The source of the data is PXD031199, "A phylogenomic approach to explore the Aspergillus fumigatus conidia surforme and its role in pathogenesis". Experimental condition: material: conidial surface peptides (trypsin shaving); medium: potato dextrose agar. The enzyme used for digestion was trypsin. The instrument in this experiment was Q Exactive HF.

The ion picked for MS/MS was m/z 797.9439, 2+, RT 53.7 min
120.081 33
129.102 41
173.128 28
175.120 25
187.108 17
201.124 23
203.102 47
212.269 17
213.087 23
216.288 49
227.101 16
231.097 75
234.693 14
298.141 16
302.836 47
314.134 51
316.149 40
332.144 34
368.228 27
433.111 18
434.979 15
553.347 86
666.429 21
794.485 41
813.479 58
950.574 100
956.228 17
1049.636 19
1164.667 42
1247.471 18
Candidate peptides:
1. TETVDVGVQIPAPLR - 0.99
Modified residues: none
Elemental formula: C70H119N19O23
Theoretical neutral mass: 1593.8726 Da
Error: +0.4 ppm
Intensity explained: 66%
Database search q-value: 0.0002
Observed mass: 1593.873 Da
What each peak is: y1+ +R (175.120) | y5+ (553.347) | y6+ +I (666.429) | y7+ +Q (794.485) | y9+ +GV (950.574) | y10+ +V (1049.636) | y11+ +D (1164.667) | b2+ +TE (231.097) | b3+ +T (332.144) | y3-NH3+ (368.228) | b2-H2O+ (213.087) | b3-H2O+ (314.134) | a2+ (203.102) | internal TV-CO (173.128) | internal TV (201.124) | internal TVD-H2O (298.141) | internal TVD (316.149)